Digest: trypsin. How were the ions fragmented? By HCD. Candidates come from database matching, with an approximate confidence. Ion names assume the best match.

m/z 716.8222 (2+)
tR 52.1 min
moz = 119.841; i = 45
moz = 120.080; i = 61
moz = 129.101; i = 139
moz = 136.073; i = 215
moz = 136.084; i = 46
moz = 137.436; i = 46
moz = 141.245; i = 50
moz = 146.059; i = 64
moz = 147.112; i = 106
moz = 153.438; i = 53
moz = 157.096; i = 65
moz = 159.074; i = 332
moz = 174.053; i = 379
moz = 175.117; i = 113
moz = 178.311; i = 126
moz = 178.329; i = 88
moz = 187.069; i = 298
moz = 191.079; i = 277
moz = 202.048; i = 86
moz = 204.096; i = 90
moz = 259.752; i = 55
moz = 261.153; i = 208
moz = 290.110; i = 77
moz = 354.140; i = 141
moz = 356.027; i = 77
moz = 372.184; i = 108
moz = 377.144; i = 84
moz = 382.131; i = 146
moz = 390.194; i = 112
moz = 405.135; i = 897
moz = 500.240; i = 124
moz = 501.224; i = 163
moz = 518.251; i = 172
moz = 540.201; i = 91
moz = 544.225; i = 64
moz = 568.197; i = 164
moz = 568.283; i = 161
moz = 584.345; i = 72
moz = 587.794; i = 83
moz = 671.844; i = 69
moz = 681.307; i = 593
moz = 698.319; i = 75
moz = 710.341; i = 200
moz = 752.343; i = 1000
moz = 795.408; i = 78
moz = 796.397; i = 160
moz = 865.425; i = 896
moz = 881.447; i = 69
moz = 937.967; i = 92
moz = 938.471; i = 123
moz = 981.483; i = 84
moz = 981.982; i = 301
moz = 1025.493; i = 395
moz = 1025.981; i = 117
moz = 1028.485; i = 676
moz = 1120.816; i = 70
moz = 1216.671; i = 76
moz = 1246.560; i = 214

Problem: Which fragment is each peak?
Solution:
147.11 → y1
261.15 → y2
390.19 → y3
518.25 → y4
681.31 → y5
752.34 → y6
865.43 → y7
1028.49 → y8
1246.56 → y9
187.07 → b2
405.14 → b3
568.20 → b4
129.10 → y1-H2O
372.18 → y3-H2O
500.24 → y4-H2O
501.22 → y4-NH3
159.07 → a2
377.14 → a3
540.20 → a4
290.11 → internal-AW[Dioxidation]
136.07 → imm Y

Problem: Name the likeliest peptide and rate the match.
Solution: DAW[Dioxidation]YLAYQENK - good

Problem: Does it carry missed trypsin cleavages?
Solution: There are none.

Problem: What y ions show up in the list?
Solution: y1, y2, y3, y4, y5, y6, y7, y8 and y9.

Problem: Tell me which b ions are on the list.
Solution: b2, b3 and b4.